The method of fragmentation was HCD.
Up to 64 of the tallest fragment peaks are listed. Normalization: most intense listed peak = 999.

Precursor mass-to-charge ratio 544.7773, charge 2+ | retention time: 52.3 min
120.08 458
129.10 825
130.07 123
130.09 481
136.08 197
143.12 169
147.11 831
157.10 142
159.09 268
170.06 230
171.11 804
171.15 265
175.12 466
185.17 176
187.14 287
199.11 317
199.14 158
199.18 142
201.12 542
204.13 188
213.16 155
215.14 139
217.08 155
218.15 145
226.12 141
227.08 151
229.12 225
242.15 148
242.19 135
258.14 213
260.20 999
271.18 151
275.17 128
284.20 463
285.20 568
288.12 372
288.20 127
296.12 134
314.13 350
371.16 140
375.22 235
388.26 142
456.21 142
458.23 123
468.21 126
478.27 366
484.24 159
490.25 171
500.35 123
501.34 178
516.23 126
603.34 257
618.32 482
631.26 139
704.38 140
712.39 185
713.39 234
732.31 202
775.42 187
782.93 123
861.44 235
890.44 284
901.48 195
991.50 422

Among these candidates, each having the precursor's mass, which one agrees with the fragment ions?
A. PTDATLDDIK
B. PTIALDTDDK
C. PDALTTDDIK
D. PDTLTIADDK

A.

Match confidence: 99%
Annotated peaks: 129.10: y1-H2O, 130.09: y1-NH3, 147.11: y1, 171.11: a2, 199.11: b2, 242.19: y2-H2O, 260.20: y2, 288.12: int(TDA), 296.12: b3-H2O, 314.13: b3, 375.22: y3, 468.21: b5-H2O, 490.25: y4, 603.34: y5, 704.38: y6, 775.42: y7, 991.50: y9